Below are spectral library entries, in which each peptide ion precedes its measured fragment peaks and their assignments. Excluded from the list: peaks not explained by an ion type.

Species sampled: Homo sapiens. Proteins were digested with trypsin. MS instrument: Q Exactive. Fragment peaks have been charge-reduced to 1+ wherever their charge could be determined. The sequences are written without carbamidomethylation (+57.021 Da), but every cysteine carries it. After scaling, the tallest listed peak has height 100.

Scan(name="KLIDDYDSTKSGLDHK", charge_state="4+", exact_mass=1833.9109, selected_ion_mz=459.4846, ions={129.102: (51, "y1-H2O+"), 130.086: (7, "y1-NH3+"), 136.076: (100, "immonium Y"), 142.589: (2, "y2++"), 147.112: (10, "y1+"), 175.071: (2, "int. DS-CO"), 201.123: (6, "int. ID-CO"), 203.065: (2, "int. DS"), 212.139: (2, "int. TK-H2O"), 224.175: (2, "b2-H2O+"), 229.118: (2, "int. ID"), 230.149: (5, "int. TK"), 231.061: (2, "int. DD"), 242.186: (2, "b2+"), 253.093: (2, "int. DH"), 266.161: (7, "y2-H2O+"), 279.095: (2, "int. DY"), 284.171: (17, "y2+"), 337.259: (2, "b3-H2O+"), 338.245: (1, "b3-NH3+"), 355.270: (8, "b3+"), 383.713: (2, "y7-H2O++"), 399.200: (2, "y3+"), 434.237: (1, "y8-H2O++"), 443.241: (3, "y8++"), 470.296: (6, "b4+"), 477.749: (2, "y9-H2O++"), 486.758: (9, "y9++"), 535.262: (5, "y10-H2O++"), 567.305: (4, "b5-H2O+"), 569.302: (7, "y5+"), 585.325: (28, "b5+"), 638.326: (8, "y6-H2O+"), 656.332: (18, "y6+"), 748.383: (2, "b6+"), 1087.534: (16, "y10+")})
Chance of being right: 99%

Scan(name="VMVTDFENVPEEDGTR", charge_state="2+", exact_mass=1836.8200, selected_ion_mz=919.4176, ions={157.108: (2, "y1-H2O+"), 158.092: (14, "y1-NH3+"), 175.119: (100, "y1+"), 201.122: (3, "int. VT"), 203.122: (18, "a2+"), 231.096: (4, "int. EE-CO"), 231.116: (22, "b2+"), 259.091: (2, "int. EE"), 330.186: (2, "b3+"), 333.188: (11, "y3+"), 364.147: (2, "int. TDF"), 803.351: (42, "y7+"), 884.411: (20, "y8-H2O+"), 885.401: (9, "y8-NH3+"), 902.423: (55, "y8+"), 1016.455: (7, "y9+"), 1145.502: (6, "y10+"), 1292.572: (5, "y11+"), 1407.606: (3, "y12+"), 1508.649: (15, "y13+")})
Chance of being right: 99%